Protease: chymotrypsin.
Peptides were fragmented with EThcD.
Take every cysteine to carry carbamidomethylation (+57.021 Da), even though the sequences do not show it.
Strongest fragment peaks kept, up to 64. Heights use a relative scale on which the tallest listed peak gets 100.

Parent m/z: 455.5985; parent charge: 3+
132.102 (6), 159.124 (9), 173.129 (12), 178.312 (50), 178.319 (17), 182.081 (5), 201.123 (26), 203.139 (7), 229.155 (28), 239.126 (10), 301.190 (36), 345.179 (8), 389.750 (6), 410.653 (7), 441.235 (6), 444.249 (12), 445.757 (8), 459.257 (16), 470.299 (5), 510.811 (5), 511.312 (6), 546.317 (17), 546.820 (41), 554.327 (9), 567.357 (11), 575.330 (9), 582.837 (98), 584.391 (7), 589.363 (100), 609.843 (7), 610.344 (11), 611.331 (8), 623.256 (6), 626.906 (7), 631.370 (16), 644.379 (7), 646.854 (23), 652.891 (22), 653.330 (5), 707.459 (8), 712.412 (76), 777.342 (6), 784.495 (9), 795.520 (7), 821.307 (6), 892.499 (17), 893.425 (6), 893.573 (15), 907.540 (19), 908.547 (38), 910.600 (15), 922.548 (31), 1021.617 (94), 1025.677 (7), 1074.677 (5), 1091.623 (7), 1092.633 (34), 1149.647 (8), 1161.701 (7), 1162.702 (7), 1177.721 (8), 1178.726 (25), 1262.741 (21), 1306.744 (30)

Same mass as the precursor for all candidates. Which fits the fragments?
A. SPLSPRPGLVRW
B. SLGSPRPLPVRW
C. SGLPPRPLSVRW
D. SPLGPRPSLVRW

SLGSPRPLPVRW, labeled B.

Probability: 0.99
Identified fragments: 173.129: a2 | 201.123: b2 | 345.179: b4 | 444.249: z3 | 459.257: c5 | 510.811: y8++ | 511.312: c10++ | 546.317: z9++ | 554.327: y9++ | 582.837: y10++ | 589.363: c11++ | 631.370: z11++ | 712.412: c7 | 907.540: z7 | 908.547: z7+H | 922.548: c9 | 1021.617: c10 | 1091.623: z9 | 1092.633: z9+H | 1177.721: c11 | 1262.741: z11+H